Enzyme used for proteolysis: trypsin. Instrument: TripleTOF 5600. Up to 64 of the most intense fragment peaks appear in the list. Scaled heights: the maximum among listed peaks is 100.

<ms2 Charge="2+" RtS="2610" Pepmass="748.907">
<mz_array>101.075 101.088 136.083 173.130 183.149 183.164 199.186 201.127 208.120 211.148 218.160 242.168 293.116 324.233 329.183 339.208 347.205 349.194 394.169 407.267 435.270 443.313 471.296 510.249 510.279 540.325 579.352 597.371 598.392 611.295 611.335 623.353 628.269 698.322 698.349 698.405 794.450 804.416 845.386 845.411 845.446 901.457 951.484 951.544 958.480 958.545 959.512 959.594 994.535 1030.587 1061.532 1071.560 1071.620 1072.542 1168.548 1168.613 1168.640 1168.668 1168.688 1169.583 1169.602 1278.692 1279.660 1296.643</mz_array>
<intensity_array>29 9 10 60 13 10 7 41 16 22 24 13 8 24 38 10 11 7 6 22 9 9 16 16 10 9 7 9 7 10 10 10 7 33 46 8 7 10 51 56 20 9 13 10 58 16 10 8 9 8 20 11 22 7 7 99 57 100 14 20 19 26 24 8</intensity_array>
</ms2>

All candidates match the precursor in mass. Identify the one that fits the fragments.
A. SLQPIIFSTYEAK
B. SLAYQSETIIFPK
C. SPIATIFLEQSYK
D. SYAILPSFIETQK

Option A, SLQPIIFSTYEAK. b and y ions matched to peaks: 12 for A, 2 for B, 0 for C and 0 for D.

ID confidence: 99%
Peak identities: 347.205 -> y3 | 510.249 -> y4 | 611.295 -> y5 | 698.322 -> y6 | 845.411 -> y7 | 958.480 -> y8 | 1071.560 -> y9 | 1168.613 -> y10 | 1296.643 -> y11 | 201.127 -> b2 | 329.183 -> b3 | 1279.660 -> b11 | 1278.692 -> y11-H2O | 173.130 -> a2 | 471.296 -> int(PIIF)